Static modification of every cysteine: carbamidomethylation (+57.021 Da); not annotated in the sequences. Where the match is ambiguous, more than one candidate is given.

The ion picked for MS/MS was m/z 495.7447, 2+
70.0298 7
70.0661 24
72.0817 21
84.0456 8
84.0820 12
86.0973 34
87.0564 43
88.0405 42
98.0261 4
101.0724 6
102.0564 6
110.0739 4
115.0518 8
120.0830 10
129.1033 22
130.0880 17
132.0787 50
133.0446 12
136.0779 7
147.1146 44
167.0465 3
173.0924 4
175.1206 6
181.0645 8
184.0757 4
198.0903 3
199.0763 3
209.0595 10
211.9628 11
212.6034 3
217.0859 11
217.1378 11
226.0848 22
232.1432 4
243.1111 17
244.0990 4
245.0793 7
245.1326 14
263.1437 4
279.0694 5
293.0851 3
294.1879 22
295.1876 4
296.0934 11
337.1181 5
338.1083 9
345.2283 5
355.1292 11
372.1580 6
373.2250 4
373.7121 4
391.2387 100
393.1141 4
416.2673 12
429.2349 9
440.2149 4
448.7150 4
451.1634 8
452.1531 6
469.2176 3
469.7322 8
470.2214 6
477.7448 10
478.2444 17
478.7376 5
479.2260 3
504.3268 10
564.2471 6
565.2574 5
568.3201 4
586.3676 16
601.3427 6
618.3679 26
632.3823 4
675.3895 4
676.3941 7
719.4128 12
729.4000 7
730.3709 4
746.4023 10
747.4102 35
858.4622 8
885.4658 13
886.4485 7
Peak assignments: 175.1206 y1+, 232.1432 y2+, 345.2283 y3+, 416.2673 y4+, 586.3676 y6+, 746.4023 y7+, 373.7121 y7++, 245.0793 b2+, 88.0405 a1+, 217.0859 a2+, 84.0456 imm. E-H2O, 86.0973 imm. L/I, 102.0564 imm. E, 133.0446 imm. C(cam)
Proposed peptide: DECGLALGR (more likely than not)

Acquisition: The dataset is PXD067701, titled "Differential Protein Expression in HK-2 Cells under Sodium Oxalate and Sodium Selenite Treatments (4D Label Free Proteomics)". This sample is of Homo sapiens origin. Sample details: strain: HK-2; material: cells; treatment: sodium oxalate. Digestion protease: trypsin. Instrument: Q Exactive (fragmentation by HCD).